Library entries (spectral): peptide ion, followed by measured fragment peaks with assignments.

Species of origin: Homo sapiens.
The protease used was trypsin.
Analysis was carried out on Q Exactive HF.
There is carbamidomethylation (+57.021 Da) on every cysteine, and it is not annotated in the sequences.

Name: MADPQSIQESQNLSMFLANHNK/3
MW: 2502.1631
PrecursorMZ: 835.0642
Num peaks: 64
147.113 106 y1
155.081 95
171.149 93
175.090 368 a2
183.149 189
186.123 288
199.144 109
203.084 183 b2
216.098 95
226.118 550
235.119 184
244.164 201
258.107 96
261.155 223 y2
276.134 94
295.138 154 internal PQS-18
313.150 192 internal PQS
318.110 365 b3
357.213 109
398.210 192 y3
408.223 206
413.213 85
456.277 186
487.234 81
495.231 81 y4-17
512.253 351 y4
557.781 88
566.266 96 y5-17
583.292 340 y5
606.297 92
662.292 385
675.324 110
683.323 86
686.795 181
696.374 293 y6
743.333 106 b7
826.418 84 y7-17
832.393 254
843.439 335 y7
854.391 84
855.367 210
942.984 97
960.449 182
974.475 269 y8
981.475 84
999.488 82
1012.463 82
1017.489 80
1044.491 183 y9-17
1061.519 653 y9
1073.555 82
1114.550 999
1127.536 239
1130.554 185
1174.606 103 y10
1199.671 157
1217.584 257
1256.591 210
1267.601 217
1278.654 92
1279.656 93
1288.627 108 y11
1326.633 84
1327.622 220
Confidence: 99%

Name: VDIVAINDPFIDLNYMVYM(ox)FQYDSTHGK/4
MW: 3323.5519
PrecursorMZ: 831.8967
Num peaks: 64
157.133 262
171.113 138
175.119 142
185.128 147
185.164 306
187.108 132 a2
201.123 462
204.134 99 y2
213.159 188
215.102 410 b2
217.135 146
228.133 104
229.119 368
230.080 165
245.128 370
278.115 115
282.181 100
284.198 129 internal IVA
286.139 93
295.111 131
311.103 97
328.187 999 b3
341.191 311 y3
343.162 298 internal IND
385.209 119
394.177 89 internal YMV
399.223 426 internal DIVA
409.154 149 internal NYM
460.219 131
473.239 339 internal DPFI
478.232 98
498.291 411 b5
506.217 108
529.272 334 y5
541.225 89
549.261 171
592.289 324
611.374 123 b6
644.295 182 y6
708.337 104
779.368 125
797.407 88
807.363 549 y7
836.409 358
878.435 314
892.481 87
930.493 169
935.406 110 y8
991.506 106
1011.488 95
1043.554 138
1065.468 98 y9-17
1082.481 473 y9
1114.601 108
1165.520 292 y10-64
1229.530 171 y10
1256.572 111
1328.581 404 y11-64
1392.576 479 y11
1427.625 126
1455.536 93
1491.642 115 y12
1492.626 168
1622.705 137 y13
Confidence: 98%

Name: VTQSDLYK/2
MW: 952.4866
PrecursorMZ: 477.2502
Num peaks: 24
147.113 521 y1
155.117 116
173.129 999 a2
175.119 328
201.122 192 b2
223.157 85
230.112 105 internal TQ
269.126 108
303.999 147
310.176 622 y2
316.151 173 internal SDL
329.113 77
331.125 121 internal QSD
423.258 191 y3
432.174 97 internal TQSD
553.029 88
553.272 104
560.313 141
603.000 84
625.317 638 y5
673.391 100
736.353 453 y6-17
753.377 444 y6
854.426 705 y7
Confidence: 99%